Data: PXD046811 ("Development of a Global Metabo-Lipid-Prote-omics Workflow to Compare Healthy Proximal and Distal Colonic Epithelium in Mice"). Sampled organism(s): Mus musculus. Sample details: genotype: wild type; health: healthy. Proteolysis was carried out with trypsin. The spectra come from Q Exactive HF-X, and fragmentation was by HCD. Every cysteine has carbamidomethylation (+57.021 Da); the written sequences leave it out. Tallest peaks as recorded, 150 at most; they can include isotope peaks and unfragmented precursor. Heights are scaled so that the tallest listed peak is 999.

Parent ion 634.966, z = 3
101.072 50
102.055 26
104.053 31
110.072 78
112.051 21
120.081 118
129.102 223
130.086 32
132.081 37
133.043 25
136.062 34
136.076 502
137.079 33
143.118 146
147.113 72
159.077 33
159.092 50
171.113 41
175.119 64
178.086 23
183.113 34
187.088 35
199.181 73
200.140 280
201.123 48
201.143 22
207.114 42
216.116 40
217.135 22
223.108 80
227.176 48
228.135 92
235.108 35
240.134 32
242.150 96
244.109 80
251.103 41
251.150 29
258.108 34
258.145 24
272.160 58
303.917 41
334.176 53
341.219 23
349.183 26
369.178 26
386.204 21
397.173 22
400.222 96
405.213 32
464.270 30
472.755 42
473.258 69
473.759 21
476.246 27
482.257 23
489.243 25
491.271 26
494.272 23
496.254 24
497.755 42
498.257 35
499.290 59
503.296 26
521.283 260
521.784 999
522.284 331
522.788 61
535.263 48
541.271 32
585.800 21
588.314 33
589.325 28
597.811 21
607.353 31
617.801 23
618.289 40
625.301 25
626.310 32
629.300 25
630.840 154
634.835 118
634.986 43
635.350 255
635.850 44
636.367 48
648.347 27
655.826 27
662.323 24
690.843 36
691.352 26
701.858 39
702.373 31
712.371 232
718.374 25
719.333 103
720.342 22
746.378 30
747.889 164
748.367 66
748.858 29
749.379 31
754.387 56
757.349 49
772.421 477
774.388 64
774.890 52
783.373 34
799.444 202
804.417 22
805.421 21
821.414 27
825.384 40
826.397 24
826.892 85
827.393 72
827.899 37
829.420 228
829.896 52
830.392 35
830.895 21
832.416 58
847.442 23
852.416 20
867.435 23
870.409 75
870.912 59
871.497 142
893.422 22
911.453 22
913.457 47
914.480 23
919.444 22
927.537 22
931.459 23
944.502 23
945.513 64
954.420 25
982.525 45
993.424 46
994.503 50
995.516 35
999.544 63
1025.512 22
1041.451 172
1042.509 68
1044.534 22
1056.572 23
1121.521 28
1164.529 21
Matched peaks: 136.076 is imm(Y), 826.892 is y14^2, 223.108 is a2, 870.409 is y15^2, 827.393 is y14^2+i, 175.119 is y1, 870.912 is y15^2+i, 159.092 is imm(W), 535.263 is y4, 993.424 is y8, 251.103 is b2, 827.899 is y14^2+2i, 783.373 is y13^2, 137.079 is imm(Y)+i, 1121.521 is y9, 648.347 is y5, 102.055 is imm(E), 349.183 is y3, 617.801 is y10^2, 893.422 is b8-NH3
Best match: YSSTETLKDDDLWSSR [high]
Molecular formula: C81H123N21O32; Monoisotopic mass: 1901.8643 Da; Explained intensity: 14%; Protein match: Rho guanine nucleotide exchange factor 17 (Arhgef17, Q80U35); Location: 387-402; Order not shown by the fragments: T4-T6